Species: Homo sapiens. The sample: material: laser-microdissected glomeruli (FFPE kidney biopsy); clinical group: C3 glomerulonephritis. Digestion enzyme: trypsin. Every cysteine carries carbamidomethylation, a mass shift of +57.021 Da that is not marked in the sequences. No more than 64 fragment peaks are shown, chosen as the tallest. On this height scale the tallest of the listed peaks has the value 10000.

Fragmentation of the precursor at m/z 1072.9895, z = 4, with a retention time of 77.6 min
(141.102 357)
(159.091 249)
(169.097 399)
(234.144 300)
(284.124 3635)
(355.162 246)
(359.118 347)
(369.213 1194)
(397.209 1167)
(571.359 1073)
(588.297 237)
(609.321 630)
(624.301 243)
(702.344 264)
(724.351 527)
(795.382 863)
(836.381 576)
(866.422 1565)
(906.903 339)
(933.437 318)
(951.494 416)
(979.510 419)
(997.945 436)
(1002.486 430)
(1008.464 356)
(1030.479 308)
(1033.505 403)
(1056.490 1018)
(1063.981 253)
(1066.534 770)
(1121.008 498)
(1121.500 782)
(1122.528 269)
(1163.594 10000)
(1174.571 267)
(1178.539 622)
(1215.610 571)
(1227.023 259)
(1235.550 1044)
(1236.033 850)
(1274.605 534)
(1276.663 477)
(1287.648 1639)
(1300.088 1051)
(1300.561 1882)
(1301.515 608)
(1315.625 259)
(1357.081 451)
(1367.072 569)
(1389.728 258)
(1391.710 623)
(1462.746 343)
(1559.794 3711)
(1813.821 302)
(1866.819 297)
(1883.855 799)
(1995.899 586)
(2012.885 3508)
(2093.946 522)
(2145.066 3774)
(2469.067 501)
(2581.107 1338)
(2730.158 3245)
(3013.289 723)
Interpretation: ECCEKPLLEK[Formyl]SHCIAEVENDEMPADLPSLAADFVESK [moderate, 70%]; or ECCEK[Formyl]PLLEKSHCIAEVENDEMPADLPSLAADFVESK [very low, 15%]
Too few site-determining ions to place the modification firmly.
What each peak is for the first candidate: 141.102 [int. PA-CO], 169.097 [int. PA], 234.144 [y2], 284.124 [int. PAD], 359.118 [int. END], 369.213 [int. PSLA], 397.209 [int. PADL], 609.321 [y5], 724.351 [y6], 795.382 [y7], 866.422 [y8], 906.903 [b14++], 933.437 [b15-H2O++], 979.510 [y9], 997.945 [b16-H2O++], 1030.479 [b8], 1056.490 [b17++], 1066.534 [y10], 1121.008 [b18++], 1121.500 [b18++ isotope], 1163.594 [y11], 1227.023 [b20-NH3++], 1235.550 [b20++], 1276.663 [y12], 1315.625 [b10], 1357.081 [b22-NH3++], 1391.710 [y13], 1462.746 [y14], 1559.794 [y15], 1866.819 [b15-NH3], 1883.855 [b15], 1995.899 [b16-NH3], 2012.885 [b16], 2093.946 [b17-H2O], 2581.107 [b21-H2O], 2730.158 [b22], 3013.289 [b25]